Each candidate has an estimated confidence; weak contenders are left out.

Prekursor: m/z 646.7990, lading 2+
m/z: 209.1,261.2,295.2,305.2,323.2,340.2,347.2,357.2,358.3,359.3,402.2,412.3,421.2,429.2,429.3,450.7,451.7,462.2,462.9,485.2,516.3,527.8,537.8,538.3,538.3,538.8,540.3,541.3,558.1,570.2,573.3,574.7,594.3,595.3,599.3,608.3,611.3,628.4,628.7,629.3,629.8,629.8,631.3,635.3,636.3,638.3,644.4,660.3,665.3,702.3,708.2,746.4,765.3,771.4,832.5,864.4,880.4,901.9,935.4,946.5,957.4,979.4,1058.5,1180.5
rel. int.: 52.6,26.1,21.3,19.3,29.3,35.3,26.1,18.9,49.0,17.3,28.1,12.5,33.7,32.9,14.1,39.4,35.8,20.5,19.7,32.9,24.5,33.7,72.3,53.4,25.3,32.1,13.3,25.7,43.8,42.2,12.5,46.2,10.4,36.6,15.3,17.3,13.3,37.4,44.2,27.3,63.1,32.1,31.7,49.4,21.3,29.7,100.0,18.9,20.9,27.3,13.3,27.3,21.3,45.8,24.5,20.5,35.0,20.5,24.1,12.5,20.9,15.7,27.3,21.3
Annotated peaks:
y(2): 261.2
y(3): 358.3
y(4): 429.2
y(5): 516.3
y(6): 644.4
y(8): 832.5
y(9): 946.5
y(10)(2+): 537.8
b(3): 347.2
b(8): 864.4
b(9): 935.4
y(3)-H2O: 340.2
y(4)-NH3: 412.3
b(6)-H2O: 631.3
y(3) iso1: 359.3
Candidate sequences: {"SMQNSTQSAPNK": 0.99}
PTMs: none; Chemical formula: C50H85N17O21S; Calculated monoisotopic mass: 1291.5827 Da; Error: +0.6 ppm; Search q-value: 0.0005; Protein: Pleiotropic ABC efflux transporter of multiple drugs (PDR5, P33302); Protein's organism: Saccharomyces cerevisiae; Observed mass: 1291.583 Da; Specificity: one end was not made by the enzyme

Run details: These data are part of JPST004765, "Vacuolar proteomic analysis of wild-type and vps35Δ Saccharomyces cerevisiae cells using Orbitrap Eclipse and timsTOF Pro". Organism(s): Saccharomyces cerevisiae. Sample details: strain: BY4741; material: isolated vacuoles; genotype: vps35 deletion; time: stationary phase. Cleaved with trypsin. MS2 resolution: low (0.5 m/z tolerance).